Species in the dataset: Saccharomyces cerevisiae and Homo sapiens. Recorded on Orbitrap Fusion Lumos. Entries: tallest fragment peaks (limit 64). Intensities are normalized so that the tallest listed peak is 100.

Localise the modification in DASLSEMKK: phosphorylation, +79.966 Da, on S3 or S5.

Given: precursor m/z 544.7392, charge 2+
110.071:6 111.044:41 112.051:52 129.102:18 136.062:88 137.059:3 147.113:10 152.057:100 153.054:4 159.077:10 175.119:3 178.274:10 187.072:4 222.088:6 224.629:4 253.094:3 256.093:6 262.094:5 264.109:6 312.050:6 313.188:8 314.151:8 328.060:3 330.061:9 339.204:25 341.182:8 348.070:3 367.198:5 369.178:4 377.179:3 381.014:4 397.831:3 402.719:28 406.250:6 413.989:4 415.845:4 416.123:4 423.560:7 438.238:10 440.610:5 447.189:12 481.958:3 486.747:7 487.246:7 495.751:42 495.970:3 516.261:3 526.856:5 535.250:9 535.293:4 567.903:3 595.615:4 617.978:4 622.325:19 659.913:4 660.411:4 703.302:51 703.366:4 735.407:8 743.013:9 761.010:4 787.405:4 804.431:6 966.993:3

site: S3 | peptide: DAS(+79.97)LSEMKK. The signal assigned to y5 at 622.325 and y6 at 735.407 is compatible with S3 and not with S5.

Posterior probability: 99%
Identified fragments: 129.102 y1-H2O, 147.113 y1, 159.077 a2, 187.072 b2, 256.093 b3-H3PO4, 369.178 b4-H3PO4, 402.719 y7-H3PO4 2+, 406.250 y3, 438.238 y8-H3PO4 2+, 495.751 precursor-H3PO4 2+, 535.293 y4, 622.325 y5, 735.407 y6, 804.431 y7-H3PO4